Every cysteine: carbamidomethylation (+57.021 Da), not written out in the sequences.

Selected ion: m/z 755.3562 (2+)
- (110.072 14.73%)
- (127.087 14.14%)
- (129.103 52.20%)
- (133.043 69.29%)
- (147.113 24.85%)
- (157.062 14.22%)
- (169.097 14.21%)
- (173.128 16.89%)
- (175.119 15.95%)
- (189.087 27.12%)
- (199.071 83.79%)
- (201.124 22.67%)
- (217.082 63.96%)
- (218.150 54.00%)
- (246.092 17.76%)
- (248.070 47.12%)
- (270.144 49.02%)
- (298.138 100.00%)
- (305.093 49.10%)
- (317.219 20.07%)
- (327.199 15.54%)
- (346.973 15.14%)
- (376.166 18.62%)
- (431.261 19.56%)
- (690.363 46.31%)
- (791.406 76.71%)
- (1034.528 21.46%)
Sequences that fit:
* DTVCSGVTGAMNVAK	confident
PTMs: only the fixed ones | Molecular formula: C60H104N18O23S2 | Explained intensity: 81% | Backbone bonds with an ion: 8 of 14 | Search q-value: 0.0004 | Protein's organism: Homo sapiens | Stretches of unproven order: D1-T2, V3-C4, S5-V7, G9-M11
Fragment ions: y(1) (147.113), y(2) (218.150), y(3) (317.219), y(4) (431.261), y(7) (690.363), y(8) (791.406), y(11) (1034.528), b(2) (217.082), y(1)-18 (129.103), y(2)-17 (201.124), b(2)-18 (199.071), b(3)-18 (298.138), a(2) (189.087), internal MN (246.092), internal CS (248.070), internal CSG (305.093), Imm-C(cam) (133.043)

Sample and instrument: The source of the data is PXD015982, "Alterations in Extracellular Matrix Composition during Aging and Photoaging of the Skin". This sample is of Homo sapiens origin. Experimental condition: material: skin, forearm (sun-exposed); extract: cellular fraction (NaCl/CHAPS). The peptides come from proteins digested with trypsin. MS instrument: LTQ Orbitrap Velos.